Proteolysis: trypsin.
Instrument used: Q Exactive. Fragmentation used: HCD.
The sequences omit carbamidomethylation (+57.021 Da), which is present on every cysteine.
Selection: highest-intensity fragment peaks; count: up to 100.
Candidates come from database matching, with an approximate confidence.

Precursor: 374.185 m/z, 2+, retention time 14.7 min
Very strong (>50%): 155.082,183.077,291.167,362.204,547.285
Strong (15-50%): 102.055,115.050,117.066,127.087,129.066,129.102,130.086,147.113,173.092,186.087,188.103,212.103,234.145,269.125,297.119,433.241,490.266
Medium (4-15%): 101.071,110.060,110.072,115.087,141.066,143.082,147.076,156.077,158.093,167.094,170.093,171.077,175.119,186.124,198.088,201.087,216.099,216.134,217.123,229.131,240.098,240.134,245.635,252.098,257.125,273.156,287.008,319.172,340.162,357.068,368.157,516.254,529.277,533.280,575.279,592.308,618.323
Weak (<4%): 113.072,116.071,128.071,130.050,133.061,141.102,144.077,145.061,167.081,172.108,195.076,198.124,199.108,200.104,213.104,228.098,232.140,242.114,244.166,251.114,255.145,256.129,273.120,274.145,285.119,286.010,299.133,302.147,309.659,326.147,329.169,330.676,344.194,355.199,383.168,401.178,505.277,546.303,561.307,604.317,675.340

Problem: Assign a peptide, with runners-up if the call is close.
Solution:
- EAGGAAGSK | high

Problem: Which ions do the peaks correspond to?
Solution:
b2-H2O 183.077
y7 547.285
y4 362.204
y3 291.167
a2 173.092
y5 433.241
b4-H2O 297.119
y6 490.266
y1-H2O 129.102
y1 147.113
y2 234.145
AGG internal 186.087
a1 102.055
GS-CO internal 117.066
GG internal 115.050
y1-NH3 130.086
AG internal 129.066
b5-H2O 368.157
AA internal 143.082
AA-CO internal 115.087
b3-H2O 240.098
AG-CO internal 101.071
b2 201.087
y2-H2O 216.134
AGGA internal 257.125
y5^2+ 217.123
y8 618.323
AGS internal 216.099
y3-H2O 273.156
y6^2+ 245.635
y7-H2O 529.277
AGS-H2O internal 198.088
y7^2+ 274.145
GS internal 145.061
y4-H2O 344.194
GAA internal 200.104